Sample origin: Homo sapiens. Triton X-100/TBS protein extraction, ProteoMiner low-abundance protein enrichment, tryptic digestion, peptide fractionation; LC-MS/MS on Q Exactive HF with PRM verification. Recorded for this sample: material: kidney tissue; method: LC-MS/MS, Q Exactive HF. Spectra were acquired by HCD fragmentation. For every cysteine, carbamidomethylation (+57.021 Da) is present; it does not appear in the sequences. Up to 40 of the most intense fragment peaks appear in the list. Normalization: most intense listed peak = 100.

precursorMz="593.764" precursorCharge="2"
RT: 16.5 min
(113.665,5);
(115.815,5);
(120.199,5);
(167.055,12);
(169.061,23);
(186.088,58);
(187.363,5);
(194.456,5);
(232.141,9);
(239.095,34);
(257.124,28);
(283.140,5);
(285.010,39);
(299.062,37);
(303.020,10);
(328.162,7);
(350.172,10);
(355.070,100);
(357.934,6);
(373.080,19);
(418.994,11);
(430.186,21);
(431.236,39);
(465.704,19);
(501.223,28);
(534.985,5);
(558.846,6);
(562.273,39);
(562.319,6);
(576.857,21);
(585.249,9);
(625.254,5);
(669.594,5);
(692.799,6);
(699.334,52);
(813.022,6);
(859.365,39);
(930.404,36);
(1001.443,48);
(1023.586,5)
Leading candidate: GQAACHMAQGR (almost certain, 99%)
Chemical formula: C45H75N19O15S2
Explained intensity: 57%
Protein: Coatomer subunit epsilon (COPE, O14579)
Position in protein: 221-231
Taxon: Homo sapiens
Peaks accounted for:
169.061,b(2)-NH3
186.088,b(2)
232.141,y(2)
257.124,b(3)
328.162,b(4)
350.172,y(6) 2+
430.186,y(7) 2+
431.236,y(4)
465.704,y(8) 2+
501.223,y(9) 2+
562.273,y(5)
585.249,prec-NH3 2+
625.254,b(6)
699.334,y(6)
859.365,y(7)
930.404,y(8)
1001.443,y(9)